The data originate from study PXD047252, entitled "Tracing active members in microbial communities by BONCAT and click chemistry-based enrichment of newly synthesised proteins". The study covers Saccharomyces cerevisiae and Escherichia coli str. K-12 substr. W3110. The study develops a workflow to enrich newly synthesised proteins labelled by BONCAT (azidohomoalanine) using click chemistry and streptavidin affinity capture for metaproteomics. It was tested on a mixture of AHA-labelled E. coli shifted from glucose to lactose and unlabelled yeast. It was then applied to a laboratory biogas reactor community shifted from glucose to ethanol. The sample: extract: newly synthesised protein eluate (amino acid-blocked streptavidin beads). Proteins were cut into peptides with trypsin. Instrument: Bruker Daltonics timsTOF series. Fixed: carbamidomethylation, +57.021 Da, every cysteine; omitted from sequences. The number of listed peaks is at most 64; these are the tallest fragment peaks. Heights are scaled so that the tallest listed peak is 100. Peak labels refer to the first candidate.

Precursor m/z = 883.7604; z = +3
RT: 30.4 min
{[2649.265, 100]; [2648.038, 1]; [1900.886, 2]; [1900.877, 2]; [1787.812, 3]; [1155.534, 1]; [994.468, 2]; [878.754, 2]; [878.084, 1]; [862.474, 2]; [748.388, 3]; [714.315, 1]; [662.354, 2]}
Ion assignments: 662.354 y6, 714.315 b6, 862.474 y8, 878.084 p-NH3^3, 994.468 b18^2, 1155.534 b11, 1787.812 b16, 1900.886 b17, 2649.265 p
Best match: ARNEQDGGDLVYFQGHISPGVYAR
Conf.: weak, 60%
Close rivals: none